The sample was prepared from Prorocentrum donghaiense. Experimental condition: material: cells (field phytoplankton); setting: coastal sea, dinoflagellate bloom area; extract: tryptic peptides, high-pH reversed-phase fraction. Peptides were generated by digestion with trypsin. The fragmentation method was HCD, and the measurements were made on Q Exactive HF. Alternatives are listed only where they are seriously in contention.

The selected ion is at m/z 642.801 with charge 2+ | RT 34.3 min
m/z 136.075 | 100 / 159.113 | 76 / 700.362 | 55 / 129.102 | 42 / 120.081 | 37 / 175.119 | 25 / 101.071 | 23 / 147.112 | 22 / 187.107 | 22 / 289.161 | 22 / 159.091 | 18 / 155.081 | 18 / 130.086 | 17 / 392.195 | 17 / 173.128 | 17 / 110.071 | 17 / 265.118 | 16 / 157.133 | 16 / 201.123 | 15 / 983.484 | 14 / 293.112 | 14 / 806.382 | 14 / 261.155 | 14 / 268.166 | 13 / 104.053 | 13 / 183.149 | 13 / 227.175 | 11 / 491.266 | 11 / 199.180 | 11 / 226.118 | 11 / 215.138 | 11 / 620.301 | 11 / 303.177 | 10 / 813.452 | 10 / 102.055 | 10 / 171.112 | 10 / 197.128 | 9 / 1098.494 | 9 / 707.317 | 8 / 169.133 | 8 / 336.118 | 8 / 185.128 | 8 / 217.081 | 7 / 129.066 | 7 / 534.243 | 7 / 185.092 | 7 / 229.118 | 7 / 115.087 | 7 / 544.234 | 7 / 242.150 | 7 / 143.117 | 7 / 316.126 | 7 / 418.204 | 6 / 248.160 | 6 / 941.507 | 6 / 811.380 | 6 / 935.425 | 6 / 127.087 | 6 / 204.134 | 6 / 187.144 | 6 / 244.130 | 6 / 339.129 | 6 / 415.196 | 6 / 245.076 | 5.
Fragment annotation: 102.055 [E immonium] | 104.053 [M immonium] | 129.102 [y1-H2O] | 130.086 [y1-NH3] | 136.075 [Y immonium] | 147.112 [y1] | 159.091 [W immonium] | 159.113 [a2] | 187.107 [b2] | 244.130 [y2-NH3] | 261.155 [y2] | 392.195 [y3] | 415.196 [int(WEV)] | 491.266 [y4] | 544.234 [int(EWEV)] | 620.301 [y5] | 806.382 [y6] | 935.425 [y7] | 1098.494 [y8]
Possible sequences:
  SVYEWEVMNK (confidence 0.99)
PTMs: none
Elemental formula: C58H85N13O18S
Theoretical neutral mass: 1283.5856 Da
Explained intensity: 43%
Cleavages seen: 8 of 9
Order not shown by the fragments: S1-V2